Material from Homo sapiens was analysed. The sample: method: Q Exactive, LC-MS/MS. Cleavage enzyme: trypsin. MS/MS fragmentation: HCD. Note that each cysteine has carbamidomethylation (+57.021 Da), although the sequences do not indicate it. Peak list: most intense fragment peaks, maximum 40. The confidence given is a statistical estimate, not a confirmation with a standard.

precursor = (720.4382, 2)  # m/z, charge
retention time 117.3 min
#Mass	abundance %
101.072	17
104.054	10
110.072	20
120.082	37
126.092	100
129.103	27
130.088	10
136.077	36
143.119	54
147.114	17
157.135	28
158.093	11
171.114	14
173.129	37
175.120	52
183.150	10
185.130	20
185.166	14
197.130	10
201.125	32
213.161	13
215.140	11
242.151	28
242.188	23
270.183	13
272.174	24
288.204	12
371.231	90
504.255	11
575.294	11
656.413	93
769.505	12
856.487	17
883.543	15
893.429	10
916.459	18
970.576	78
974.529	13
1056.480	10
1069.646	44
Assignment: (+42.01)-SLKVSNIPVTAIR
ID confidence: 0.95
Alternatives: n/a
Mods: acetylation on the N-terminus; Monoisotopic mass: 1438.8508 Da; Matched intensity: 38%; Backbone bonds with an ion: 7 of 12; Protein match: Dimethylglycine dehydrogenase, mitochondrial (DMGDH, Q9UI17); Position in protein: 661-673; Species: Homo sapiens; Measured neutral mass: 1438.862 Da; Residues whose order the peaks leave open: S1-K3, P8-A11
Explained peaks: 158.093 [y_1-NH3]; 175.120 [y_1]; 215.140 [a_2]; 288.204 [y_2]; 371.231 [b_3]; 656.413 [y_6]; 769.505 [y_7]; 883.543 [y_8]; 970.576 [y_9]; 1069.646 [y_10]